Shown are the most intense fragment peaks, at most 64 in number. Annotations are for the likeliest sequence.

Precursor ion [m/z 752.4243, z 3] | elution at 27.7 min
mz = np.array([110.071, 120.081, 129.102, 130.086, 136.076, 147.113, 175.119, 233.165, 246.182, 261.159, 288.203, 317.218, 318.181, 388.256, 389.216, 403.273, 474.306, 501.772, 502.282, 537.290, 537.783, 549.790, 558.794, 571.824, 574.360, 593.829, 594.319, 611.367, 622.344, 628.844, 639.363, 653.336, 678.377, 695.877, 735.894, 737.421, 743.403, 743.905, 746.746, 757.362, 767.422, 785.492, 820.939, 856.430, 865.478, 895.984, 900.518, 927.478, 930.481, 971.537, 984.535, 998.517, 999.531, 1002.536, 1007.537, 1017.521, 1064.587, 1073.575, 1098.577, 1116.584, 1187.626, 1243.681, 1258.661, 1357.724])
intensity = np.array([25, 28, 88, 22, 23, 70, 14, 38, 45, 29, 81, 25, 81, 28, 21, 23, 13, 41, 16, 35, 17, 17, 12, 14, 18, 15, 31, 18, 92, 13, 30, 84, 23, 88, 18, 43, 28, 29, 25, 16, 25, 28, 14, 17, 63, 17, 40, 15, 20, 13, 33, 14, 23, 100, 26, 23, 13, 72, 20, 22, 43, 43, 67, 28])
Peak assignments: 175.12 [y_1], 288.20 [y_2], 785.49 [y_7], 900.52 [y_8], 1007.54 [y_17^2], 571.82 [b_9^2], 628.84 [b_10^2], 678.38 [b_11^2], 735.89 [b_12^2], 820.94 [b_14^2], 984.54 [b_17^2], 746.75 [prec-17^3]
Shortlist:
- KILERMNKENVDGLVIDLR [90%]
Modified residues: none; Molecular formula: C97H171N29O30S; Monoisotopic mass: 2254.2467 Da; Cleavages seen: 8 of 18; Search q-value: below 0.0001; From protein: Carboxyl-terminal protease (Amuc_1631, B2UM07); Location: 409-427; Species: Akkermansia muciniphila; Order not fixed by the main ion series: K1-I2, L3-E9, G13-L14, V15-D17

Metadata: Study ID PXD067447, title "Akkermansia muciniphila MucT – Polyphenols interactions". Source organism: Akkermansia muciniphila ATCC BAA-835. Experimental condition: strain: MucT (ATCC BAA-835); material: cells; medium: basal medium; treatment: vehicle control; time: 12 h. Proteins were cut into peptides with trypsin. MS/MS on Orbitrap Exploris 480, fragmentation by HCD.